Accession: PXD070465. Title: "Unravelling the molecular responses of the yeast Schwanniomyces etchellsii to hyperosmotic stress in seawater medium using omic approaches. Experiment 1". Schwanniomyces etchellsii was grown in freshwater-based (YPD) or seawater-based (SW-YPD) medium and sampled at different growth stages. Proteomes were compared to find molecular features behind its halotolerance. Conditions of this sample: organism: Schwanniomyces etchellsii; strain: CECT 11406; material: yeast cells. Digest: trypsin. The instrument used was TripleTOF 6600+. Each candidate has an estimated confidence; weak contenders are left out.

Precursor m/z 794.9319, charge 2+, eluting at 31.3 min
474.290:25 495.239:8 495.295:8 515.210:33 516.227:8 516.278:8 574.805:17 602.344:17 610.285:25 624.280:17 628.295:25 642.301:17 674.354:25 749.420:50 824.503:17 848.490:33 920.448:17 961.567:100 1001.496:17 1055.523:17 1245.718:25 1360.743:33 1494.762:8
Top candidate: VEDGNILVFQVDIK
ID confidence: very strong
Alternative assignments: none close
Modified residues: none
Monoisotopic mass: 1587.8508 Da
Precursor mass error: -1.0 ppm
Matched intensity: 67%
Backbone bonds with an ion: 8 of 13
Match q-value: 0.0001
Observed mass: 1587.849 Da
Residues the ladder does not order: V1-E2, G4-N5, V11-K14
Explained peaks:
474.290  y4
602.344  y5
749.420  y6
848.490  y7
961.567  y8
1245.718  y11
1360.743  y12
515.210  b5
628.295  b6
610.285  b6-H2O